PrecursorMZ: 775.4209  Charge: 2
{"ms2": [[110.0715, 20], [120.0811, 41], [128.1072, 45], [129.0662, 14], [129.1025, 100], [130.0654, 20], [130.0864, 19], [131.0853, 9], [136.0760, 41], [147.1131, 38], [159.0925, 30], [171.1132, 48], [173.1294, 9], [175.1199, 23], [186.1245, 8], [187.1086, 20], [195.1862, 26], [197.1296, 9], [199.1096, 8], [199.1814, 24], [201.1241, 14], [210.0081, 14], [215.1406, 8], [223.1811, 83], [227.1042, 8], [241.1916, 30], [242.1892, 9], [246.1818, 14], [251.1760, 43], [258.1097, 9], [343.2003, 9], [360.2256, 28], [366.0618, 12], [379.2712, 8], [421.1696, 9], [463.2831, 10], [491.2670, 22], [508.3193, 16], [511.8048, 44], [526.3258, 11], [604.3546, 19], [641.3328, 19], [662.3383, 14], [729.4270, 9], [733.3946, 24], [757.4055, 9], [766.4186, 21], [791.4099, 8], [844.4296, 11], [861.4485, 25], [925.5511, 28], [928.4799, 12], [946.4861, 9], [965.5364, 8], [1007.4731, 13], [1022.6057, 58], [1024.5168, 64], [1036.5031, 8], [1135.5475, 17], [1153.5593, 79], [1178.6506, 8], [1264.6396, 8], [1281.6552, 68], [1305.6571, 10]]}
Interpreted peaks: y_1 (147.11) | y_2 (246.18) | y_3 (360.23) | y_4 (491.27) | y_5 (604.35) | y_6 (733.39) | y_7 (861.45) | y_8 (1024.52) | y_9 (1153.56) | y_10 (1281.66) | y_10(2+) (641.33) | b_4 (526.33) | b_7 (946.49) | y_1-H2O (129.10) | y_1-NH3 (130.09) | y_3-NH3 (343.20) | y_7-NH3 (844.43) | y_9-H2O (1135.55) | y_10-NH3 (1264.64) | b_2-H2O (251.18) | b_3-H2O (379.27) | b_4-H2O (508.32) | b_7-H2O (928.48) | a_1 (128.11) | a_2 (241.19) | precursor-H2O(2+) (766.42) | LK internal (242.19) | QE internal (258.11) | Y immonium (136.08)
Ranking:
* [Acetyl]-LLKEYQELMNVK [85%]
* anything else [15%]
PTMs: acetylation on the N-terminus
Chemical formula: C70H116N16O21S
Calculated mass: 1548.8222 Da
Error: +3.3 ppm
Bonds covered: 10 of 11
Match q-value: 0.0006

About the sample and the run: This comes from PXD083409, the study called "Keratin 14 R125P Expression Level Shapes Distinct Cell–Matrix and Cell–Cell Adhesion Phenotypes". The sample comes from Homo sapiens. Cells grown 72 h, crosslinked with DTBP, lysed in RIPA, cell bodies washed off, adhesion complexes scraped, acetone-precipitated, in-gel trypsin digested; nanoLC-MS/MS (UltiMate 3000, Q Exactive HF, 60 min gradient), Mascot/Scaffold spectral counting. The peptides come from proteins digested with trypsin. These spectra were measured on Q Exactive HF.